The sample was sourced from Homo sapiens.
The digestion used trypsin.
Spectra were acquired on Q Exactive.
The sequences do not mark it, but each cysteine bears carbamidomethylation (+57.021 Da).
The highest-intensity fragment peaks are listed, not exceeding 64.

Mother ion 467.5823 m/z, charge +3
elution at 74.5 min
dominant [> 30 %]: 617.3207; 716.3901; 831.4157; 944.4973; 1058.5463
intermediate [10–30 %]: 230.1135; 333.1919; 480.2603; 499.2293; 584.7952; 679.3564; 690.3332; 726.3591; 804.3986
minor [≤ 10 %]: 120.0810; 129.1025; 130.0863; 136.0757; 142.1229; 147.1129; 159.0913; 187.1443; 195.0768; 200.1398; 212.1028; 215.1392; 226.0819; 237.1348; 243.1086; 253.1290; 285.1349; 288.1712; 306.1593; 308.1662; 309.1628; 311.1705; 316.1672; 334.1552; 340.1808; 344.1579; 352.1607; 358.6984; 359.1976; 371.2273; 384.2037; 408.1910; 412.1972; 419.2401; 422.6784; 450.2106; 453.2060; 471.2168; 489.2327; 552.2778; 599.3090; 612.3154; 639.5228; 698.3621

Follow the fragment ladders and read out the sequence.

The precursor sits at m/z 467.5823 with charge 3+, so the neutral mass is 1399.725 Da.

The y series is read from the C-terminus and starts from water plus a proton (19.018):
y1 147.1129: +128.0951 = K
y2 333.1919: +186.0790 = W
y3 480.2603: +147.0684 = F
y4 617.3207: +137.0604 = H
y5 716.3901: +99.0694 = V
y6 831.4157: +115.0256 = D
y7 944.4973: +113.0816 = L/I
y8 1058.5463: +114.0490 = N
Last y ion to whole peptide (MH+): 342.19 = a gap that may be R + W (this step gives no order)

Sequence with mass gaps: [342.19 Da]NLDVHFWK. Read L as L or I.

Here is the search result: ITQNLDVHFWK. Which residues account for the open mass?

- ITQ: calculated 342.190, observed 342.19
Calculated mass 1399.725 Da; observed 1399.725 Da.

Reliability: secure
Fragment ions: immonium F (120.0810), y1-H2O (129.1025), y1-NH3 (130.0863), y1 (147.1129), immonium W (159.0913), a2 (187.1443), int. TQ-H2O (212.1028), b2 (215.1392), int. TQ (230.1135), int. VH (237.1348), int. QN (243.1086), int. HF (285.1349), int. FW-CO (306.1593), y4^2 (309.1628), y2-NH3 (316.1672), y2 (333.1919), int. FW (334.1552), int. TQN (344.1579), int. DVH (352.1607), y5^2 (358.6984), int. VHF (384.2037), int. HFW (471.2168), y3 (480.2603), int. DVHF (499.2293), y9-H2O^2 (584.7952), y4-H2O (599.3090), y4 (617.3207), y5 (716.3901), y6 (831.4157), y7 (944.4973), y8 (1058.5463)